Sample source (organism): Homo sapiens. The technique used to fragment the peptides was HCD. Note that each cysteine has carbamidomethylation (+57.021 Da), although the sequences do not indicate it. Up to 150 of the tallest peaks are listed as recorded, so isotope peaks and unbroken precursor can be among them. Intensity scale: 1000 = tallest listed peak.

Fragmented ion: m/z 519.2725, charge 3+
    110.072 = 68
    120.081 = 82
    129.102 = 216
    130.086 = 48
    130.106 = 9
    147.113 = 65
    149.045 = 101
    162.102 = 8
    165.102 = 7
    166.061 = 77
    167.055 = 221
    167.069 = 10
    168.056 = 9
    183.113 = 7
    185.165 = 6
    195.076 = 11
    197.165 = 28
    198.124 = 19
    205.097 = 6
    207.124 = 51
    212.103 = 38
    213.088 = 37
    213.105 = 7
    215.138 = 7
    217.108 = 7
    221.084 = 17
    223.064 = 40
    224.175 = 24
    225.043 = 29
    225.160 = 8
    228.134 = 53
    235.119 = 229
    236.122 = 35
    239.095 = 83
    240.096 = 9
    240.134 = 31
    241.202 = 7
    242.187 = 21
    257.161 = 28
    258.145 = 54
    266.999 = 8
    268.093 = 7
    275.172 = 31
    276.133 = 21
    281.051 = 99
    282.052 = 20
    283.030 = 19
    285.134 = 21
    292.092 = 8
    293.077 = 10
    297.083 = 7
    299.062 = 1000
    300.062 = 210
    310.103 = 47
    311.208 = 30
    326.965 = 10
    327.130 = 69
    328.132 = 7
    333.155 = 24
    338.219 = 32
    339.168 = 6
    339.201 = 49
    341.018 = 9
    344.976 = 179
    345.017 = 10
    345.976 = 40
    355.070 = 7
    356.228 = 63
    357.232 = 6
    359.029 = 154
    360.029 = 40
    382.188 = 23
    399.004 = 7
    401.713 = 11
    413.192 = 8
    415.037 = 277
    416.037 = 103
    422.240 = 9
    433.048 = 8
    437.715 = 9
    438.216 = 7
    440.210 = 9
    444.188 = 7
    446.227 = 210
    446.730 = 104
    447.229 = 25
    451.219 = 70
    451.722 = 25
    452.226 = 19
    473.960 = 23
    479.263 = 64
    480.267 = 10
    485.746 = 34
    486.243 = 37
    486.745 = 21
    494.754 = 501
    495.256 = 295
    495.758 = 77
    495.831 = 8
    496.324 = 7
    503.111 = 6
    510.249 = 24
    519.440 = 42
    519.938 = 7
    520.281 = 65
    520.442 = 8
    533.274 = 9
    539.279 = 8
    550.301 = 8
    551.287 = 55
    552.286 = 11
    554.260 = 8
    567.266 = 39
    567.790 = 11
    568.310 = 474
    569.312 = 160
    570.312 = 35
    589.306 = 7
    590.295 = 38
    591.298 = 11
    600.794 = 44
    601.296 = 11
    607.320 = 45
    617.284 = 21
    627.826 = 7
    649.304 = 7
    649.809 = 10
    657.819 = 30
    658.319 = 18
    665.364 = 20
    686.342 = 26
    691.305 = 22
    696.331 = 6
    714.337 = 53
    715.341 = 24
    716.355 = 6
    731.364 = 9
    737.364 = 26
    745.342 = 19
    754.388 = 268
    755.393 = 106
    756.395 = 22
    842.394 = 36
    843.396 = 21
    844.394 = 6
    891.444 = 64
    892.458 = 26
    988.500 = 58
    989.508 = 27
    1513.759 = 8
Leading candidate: KLNPDPHFQGFQK
Posterior probability: 0.99
PTMs: none; Elemental formula: C72H106N20O19; Mass error: +0.9 ppm; Protein: Holliday junction recognition protein (HJURP, Q8NCD3); Residues: 626-638; Precursor neutral mass: 1554.796 Da
Peak assignments: y8++ (494.754), b5 (568.310), y8++ isotope (495.256), y6 (754.388), int. PH (235.119), y1-H2O (129.102), y7++ (446.227), b5 isotope (569.312), y6 isotope (755.393), y7++ isotope (446.730), F immonium (120.081), y8++ 2nd isotope (495.758), int. NPD (327.130), H immonium (110.072), y1 (147.113), y7 (891.444), y4 (479.263), b3 (356.228), y8 (988.500), b5-NH3 (551.287), y2-NH3 (258.145), int. PHFQGF (714.337), int. LN (228.134), int. PH-CO (207.124), b3-NH3 (339.201), y1-NH3 (130.086), y5 (607.320), y10++ (600.794), int. PHFQG (567.266), y5-NH3 (590.295), int. NP (212.103), y8-NH3++ (486.243), int. PD (213.088), int. PH isotope (236.122), b5 2nd isotope (570.312), b3-H2O (338.219), y2 (275.172), y4++ (240.134), y11++ (657.819), y2-H2O (257.161), y8 isotope (989.508), y6-NH3 (737.364), y7++ 2nd isotope (447.229), int. PHFQGF isotope (715.341), int. FQG (333.155), int. PHFQ (510.249), b2-H2O (224.175), int. PHF (382.188), y6 2nd isotope (756.395), int. FQ (276.133), b2 (242.187), y8-NH3++ isotope (486.745), int. HF (285.134), b6 (665.364), y11++ isotope (658.319), b10++ (567.790), b7++ (401.713), y10++ isotope (601.296), b5-NH3 isotope (552.286), y5-NH3 isotope (591.298), y4 isotope (480.267), y11-NH3++ isotope (649.809), y7-NH3++ (437.715), y1-H2O isotope (130.106), y3 (422.240), b2-NH3 (225.160), int. HFQ (413.192), b9++ (539.279), b5-H2O (550.301), int. NP isotope (213.105), y11-NH3++ (649.304), int. NPD isotope (328.132), y7-NH3++ isotope (438.216), b3 isotope (357.232), int. GF (205.097)